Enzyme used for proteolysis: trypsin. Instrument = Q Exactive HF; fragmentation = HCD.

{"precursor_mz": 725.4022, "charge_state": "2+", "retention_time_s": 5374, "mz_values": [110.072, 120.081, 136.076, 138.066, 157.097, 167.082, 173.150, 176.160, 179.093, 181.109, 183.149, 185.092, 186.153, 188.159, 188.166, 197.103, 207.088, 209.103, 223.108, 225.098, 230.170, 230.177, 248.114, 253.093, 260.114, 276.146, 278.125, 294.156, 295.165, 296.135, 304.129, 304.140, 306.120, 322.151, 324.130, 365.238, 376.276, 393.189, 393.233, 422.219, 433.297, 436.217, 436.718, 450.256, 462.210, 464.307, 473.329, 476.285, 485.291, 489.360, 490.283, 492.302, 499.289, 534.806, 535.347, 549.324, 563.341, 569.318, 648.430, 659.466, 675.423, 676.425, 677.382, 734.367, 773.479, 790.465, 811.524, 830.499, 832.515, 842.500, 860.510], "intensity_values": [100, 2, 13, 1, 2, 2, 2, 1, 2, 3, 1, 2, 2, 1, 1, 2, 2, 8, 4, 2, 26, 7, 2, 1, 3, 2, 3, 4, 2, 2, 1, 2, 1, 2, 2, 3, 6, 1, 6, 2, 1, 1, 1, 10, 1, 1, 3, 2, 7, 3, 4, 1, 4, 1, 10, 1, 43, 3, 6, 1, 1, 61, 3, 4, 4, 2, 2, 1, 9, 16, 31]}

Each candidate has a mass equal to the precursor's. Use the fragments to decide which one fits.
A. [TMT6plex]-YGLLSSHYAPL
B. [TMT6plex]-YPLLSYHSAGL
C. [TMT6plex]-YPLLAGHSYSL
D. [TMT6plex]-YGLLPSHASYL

Best fit: D
b and y ions matched: 4 for A, 2 for B, 3 for C and 9 for D.

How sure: near certain
Marked peaks: 110.072 (Imm-H), 136.076 (Imm-Y), 157.097 (internal-PS-CO), 167.082 (internal-PS-H2O), 181.109 (internal-HA-CO), 185.092 (internal-PS), 197.103 (internal-SH-CO), 207.088 (internal-SH-H2O), 209.103 (internal-HA), 225.098 (internal-SH), 230.170 (tag ion), 278.125 (internal-SHA-H2O), 295.165 (y2), 296.135 (internal-SHA), 304.140 (internal-PSH-H2O), 322.151 (internal-PSH), 365.238 (a1), 393.189 (internal-PSHA), 393.233 (b1), 450.256 (b2), 490.283 (b7-H2O++), 499.289 (b7++), 534.806 (b8++), 535.347 (a3), 563.341 (b3), 569.318 (b9-H2O++), 648.430 (a4), 676.425 (b4), 773.479 (b5), 832.515 (a6), 842.500 (b6-H2O), 860.510 (b6)